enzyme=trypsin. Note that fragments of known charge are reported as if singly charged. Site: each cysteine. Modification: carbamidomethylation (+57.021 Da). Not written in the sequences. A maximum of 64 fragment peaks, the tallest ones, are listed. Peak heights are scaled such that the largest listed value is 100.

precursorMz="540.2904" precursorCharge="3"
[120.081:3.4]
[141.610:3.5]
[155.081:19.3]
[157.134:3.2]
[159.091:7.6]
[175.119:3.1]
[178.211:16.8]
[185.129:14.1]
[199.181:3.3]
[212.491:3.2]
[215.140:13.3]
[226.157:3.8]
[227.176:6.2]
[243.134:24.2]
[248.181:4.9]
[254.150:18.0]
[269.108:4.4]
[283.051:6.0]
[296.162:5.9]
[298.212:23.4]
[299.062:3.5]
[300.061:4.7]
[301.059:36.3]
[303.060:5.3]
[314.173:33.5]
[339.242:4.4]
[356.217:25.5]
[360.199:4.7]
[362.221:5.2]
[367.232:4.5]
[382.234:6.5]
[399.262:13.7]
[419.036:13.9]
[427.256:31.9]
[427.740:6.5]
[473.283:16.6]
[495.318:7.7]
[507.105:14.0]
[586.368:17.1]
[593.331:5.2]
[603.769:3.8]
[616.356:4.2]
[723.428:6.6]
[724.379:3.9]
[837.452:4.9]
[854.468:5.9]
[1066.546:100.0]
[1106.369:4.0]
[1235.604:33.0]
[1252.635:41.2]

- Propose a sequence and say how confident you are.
  PGVLWPDMHLLANR
Reliability: almost certain
Not ruled out: n/a

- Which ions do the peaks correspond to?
  155.081: b2
157.134: int LA-28
159.091: Imm-W
175.119: y1
185.129: int LA
199.181: int LL-28
226.157: a3
227.176: int LL
254.150: b3
269.108: int MH
298.212: int LLA
339.242: a4
360.199: y3
362.221: y6^2+
367.232: b4
427.740: y7^2+
473.283: y4
586.368: y5
723.428: y6
724.379: y12-17^2+
854.468: y7
1066.546: y9
1235.604: y10-17
1252.635: y10

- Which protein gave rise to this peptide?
  Xaa-Pro dipeptidase (LOC113496035, A0A7E5VRI6, Trichoplusia ni), residues 376 to 389.